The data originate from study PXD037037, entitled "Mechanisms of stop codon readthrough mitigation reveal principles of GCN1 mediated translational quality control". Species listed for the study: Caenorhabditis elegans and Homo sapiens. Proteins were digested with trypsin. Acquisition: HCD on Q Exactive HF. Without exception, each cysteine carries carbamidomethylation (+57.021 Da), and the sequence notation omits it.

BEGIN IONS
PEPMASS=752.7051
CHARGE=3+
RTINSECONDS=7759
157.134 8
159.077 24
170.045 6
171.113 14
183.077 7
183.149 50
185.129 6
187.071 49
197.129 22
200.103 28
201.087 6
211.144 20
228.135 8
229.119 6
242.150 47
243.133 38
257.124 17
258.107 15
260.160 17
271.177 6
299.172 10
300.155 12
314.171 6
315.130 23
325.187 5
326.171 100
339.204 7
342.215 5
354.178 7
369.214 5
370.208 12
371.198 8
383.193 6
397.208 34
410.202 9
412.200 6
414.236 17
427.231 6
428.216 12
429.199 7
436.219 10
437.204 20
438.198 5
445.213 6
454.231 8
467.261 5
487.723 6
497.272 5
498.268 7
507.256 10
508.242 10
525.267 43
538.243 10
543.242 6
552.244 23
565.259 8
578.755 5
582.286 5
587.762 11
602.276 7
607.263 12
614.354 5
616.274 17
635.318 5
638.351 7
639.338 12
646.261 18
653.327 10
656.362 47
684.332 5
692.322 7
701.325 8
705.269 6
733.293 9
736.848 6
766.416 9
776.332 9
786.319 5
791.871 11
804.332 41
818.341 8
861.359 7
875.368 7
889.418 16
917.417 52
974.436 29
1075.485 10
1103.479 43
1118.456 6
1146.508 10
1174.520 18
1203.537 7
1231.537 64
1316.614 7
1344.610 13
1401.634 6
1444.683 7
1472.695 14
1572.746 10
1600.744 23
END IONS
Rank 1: VDRCDSALGEAGLGAQPIDAQI (confidence 99%)
Chemical formula: C93H154N28O35S
Error: +3.7 ppm
Species: Caenorhabditis elegans
Observed mass: 2255.093 Da
Order not fixed by the main ion series: V1-D5, P17-A20, Q21-I22
Fragment assignments:
| m/z | ion |
|---|---|
| 157.134 | int. AL-CO |
| 159.077 | int. SA |
| 171.113 | int. LG |
| 183.077 | int. EA-H2O |
| 183.149 | int. PI-CO |
| 185.129 | int. AL |
| 187.071 | int. GE |
| 200.103 | int. AQ |
| 201.087 | int. EA |
| 211.144 | int. PI |
| 228.135 | int. GLG |
| 229.119 | int. ID |
| 242.150 | y2-H2O |
| 243.133 | y2-NH3 |
| 257.124 | int. GAQ |
| 258.107 | int. GEA |
| 260.160 | y2 |
| 299.172 | int. AGLG |
| 300.155 | int. LGE |
| 314.171 | y3-NH3 |
| 315.130 | int. DAQ |
| 326.171 | int. PID |
| 339.204 | int. QPI |
| 354.178 | b3-NH3 |
| 370.208 | int. LGAQ |
| 397.208 | int. PIDA |
| 428.216 | y4-H2O |
| 429.199 | y4-NH3 |
| 454.231 | int. QPID |
| 487.723 | b9++ |
| 525.267 | int. PIDAQ |
| 543.242 | b10-H2O++ |
| 552.244 | b10++ |
| 578.755 | b11-H2O++ |
| 587.762 | b11++ |
| 607.263 | b12-H2O++ |
| 616.274 | b12++ |
| 638.351 | y6-H2O |
| 639.338 | y6-NH3 |
| 646.261 | b5 |
| 656.362 | y6 |
| 692.322 | b14-H2O++ |
| 701.325 | b14++ |
| 733.293 | b6 |
| 736.848 | b15++ |
| 766.416 | y7-H2O |
| 776.332 | a7 |
| 786.319 | b7-H2O |
| 791.871 | b16-H2O++ |
| 804.332 | b7 |
| 889.418 | a8 |
| 917.417 | b8 |
| 974.436 | b9 |
| 1075.485 | a10 |
| 1103.479 | b10 |
| 1174.520 | b11 |
| 1203.537 | a12 |
| 1231.537 | b12 |
| 1344.610 | b13 |
| 1401.634 | b14 |
| 1444.683 | a15 |
| 1472.695 | b15 |
| 1572.746 | a16 |
| 1600.744 | b16 |